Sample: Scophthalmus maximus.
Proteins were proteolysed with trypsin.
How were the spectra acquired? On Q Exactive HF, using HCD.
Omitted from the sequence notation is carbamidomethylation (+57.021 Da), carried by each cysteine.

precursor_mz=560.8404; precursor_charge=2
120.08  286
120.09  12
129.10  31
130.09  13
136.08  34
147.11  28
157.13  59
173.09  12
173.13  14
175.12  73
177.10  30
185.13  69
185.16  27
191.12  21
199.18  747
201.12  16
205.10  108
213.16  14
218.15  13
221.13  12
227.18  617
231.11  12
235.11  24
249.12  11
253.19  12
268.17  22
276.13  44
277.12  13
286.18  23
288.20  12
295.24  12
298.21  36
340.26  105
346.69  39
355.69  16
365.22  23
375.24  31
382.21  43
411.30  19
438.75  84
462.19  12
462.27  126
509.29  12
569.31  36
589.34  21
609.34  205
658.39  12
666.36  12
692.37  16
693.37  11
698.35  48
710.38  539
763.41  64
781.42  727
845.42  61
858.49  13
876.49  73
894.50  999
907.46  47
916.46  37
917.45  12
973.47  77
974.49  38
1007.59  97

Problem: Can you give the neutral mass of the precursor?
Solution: The calculation (m/z − 1.00728) × 2 returns 1119.666 Da.

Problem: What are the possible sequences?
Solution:
1) LLLATFSSLR | confident

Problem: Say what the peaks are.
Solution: immonium F at 120.08, internal-LA-CO at 157.13, internal-AT at 173.09, internal-SL-CO at 173.13, y1+ at 175.12, internal-LA at 185.13, a2+ at 199.18, internal-SL at 201.12, internal-TF-CO at 221.13, b2+ at 227.18, internal-TF-H2O at 231.11, internal-FS at 235.11, internal-TF at 249.12, internal-LAT-H2O at 268.17, internal-LAT at 286.18, y2+ at 288.20, internal-LLA at 298.21, b3+ at 340.26, y6-H2O++ at 346.69, y6++ at 355.69, y3+ at 375.24, y7-H2O++ at 382.21, b4+ at 411.30, y8-H2O++ at 438.75, y4+ at 462.27, y5+ at 609.34, y6-H2O+ at 692.37, y6+ at 710.38, y7-H2O+ at 763.41, y7+ at 781.42, y8-H2O+ at 876.49, y8+ at 894.50, y9+ at 1007.59
Further peaks fit a co-eluting peptide: FGAFEGFFAK (2+, m/z 560.78): y1+ at 147.11, b2+ at 205.10, y2+ at 218.15, b3+ at 276.13, y3+ at 365.22, y5+ at 569.31, y6+ at 698.35, y7+ at 845.42, y8+ at 916.46, y9+ at 973.47